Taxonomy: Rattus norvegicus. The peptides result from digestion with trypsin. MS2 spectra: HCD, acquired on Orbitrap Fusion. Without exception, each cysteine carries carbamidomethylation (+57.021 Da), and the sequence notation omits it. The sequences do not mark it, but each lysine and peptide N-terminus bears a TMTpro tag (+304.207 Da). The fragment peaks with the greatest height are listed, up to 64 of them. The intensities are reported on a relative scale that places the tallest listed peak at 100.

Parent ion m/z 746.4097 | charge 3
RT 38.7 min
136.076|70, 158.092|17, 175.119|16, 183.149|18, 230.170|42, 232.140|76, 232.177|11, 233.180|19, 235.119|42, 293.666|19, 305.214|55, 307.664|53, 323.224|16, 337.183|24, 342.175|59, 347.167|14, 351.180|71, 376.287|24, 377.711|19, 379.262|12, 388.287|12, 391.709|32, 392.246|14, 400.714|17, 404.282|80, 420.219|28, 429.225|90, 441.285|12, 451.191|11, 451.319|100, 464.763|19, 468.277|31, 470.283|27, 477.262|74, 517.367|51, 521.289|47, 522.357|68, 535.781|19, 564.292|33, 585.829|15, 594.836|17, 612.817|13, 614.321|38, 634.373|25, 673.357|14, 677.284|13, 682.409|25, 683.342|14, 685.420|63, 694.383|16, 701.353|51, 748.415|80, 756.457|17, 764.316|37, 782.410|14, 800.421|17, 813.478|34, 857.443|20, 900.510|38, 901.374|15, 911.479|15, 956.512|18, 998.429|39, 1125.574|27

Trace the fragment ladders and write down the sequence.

The precursor m/z of 746.4097 at charge 3+ translates to a neutral mass of 2236.207 Da.

y series, C-terminal residue first, counted from water plus a proton (19.018):
y1 451.319: +432.301 = K(+304.21)
y2 522.357: +71.038 = A
y3 685.420: +163.063 = Y
y4 756.457: +71.037 = A
y5 813.478: +57.021 = G
y6 900.510: +87.032 = S
End of the y ladder to MH+: 1336.70 = residues not identified by this step

Starting from a proton (1.007), the b series reads from the N-terminus:
b2 477.262: +476.255 = a gap that fits D + G, after taking off the terminal +304.21 (order open)
b3 614.321: +137.059 = H
b4 701.353: +87.032 = S
b5 800.421: +99.068 = V
b6 857.443: +57.022 = G
b7 956.512: +99.069 = V

The complement of y 900.510 lies 381.20 from b 956.512: residues not identified by this step

So far the sequence reads [476.255 Da]HSVGV[381.20 Da]SGAYAK, with masses in place of the unread parts.

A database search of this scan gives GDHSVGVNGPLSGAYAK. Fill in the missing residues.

476.255 Da is (tmtpro)-GD, whose residues add up to 476.256.
381.20 Da is NGPL, whose residues add up to 381.201.
Total: 2236.210 Da calculated, 2236.207 Da from the precursor.

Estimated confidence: firm, 99%
Ions assigned: y1+ at 451.319; y2+ at 522.357; y3+ at 685.420; y4+ at 756.457; y5+ at 813.478; y6+ at 900.510; b2+ at 477.262; b3+ at 614.321; b3++ at 307.664; b4+ at 701.353; b4++ at 351.180; b5+ at 800.421; b5++ at 400.714; b6+ at 857.443; b6++ at 429.225; b7+ at 956.512; b8++ at 535.781; b9++ at 564.292; b10++ at 612.817; b4-H2O+ at 683.342; b4-H2O++ at 342.175; b5-H2O+ at 782.410; b5-H2O++ at 391.709; b6-H2O++ at 420.219; a4+ at 673.357; imm(Y) at 136.076; cleaved tag at 305.214